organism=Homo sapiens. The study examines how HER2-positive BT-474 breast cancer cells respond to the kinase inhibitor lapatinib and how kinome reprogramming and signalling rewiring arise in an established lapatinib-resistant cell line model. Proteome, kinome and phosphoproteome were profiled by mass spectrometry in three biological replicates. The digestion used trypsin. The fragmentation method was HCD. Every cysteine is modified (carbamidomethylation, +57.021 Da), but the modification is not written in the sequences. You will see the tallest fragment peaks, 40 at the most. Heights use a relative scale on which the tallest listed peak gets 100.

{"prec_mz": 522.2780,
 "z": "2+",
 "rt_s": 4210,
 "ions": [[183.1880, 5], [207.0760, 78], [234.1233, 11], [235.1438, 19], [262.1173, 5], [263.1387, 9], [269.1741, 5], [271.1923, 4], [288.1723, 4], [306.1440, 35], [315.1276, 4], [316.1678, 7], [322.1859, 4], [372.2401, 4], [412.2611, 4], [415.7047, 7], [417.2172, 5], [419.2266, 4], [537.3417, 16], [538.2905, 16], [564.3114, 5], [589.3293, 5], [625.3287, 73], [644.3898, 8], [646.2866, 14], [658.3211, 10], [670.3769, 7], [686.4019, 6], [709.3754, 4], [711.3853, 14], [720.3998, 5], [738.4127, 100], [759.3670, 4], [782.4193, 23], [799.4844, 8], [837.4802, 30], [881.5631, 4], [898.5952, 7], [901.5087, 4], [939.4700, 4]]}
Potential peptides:
#1 (carb)-YVLSSYLR, 0.98
PTMs: carbamylation on the N-terminus; Formula: C48H74N12O14; Monoisotopic mass: 1042.5447 Da; Matched intensity: 56%; Precursor neutral mass: 1042.541 Da
Peaks accounted for: 625.3287 (y5), 738.4127 (y6 +L), 837.4802 (y7 +V), 207.0760 (b1 +(carb)-Y), 306.1440 (b2 +V), 419.2266 (b3 +L), 720.3998 (y6-H2O)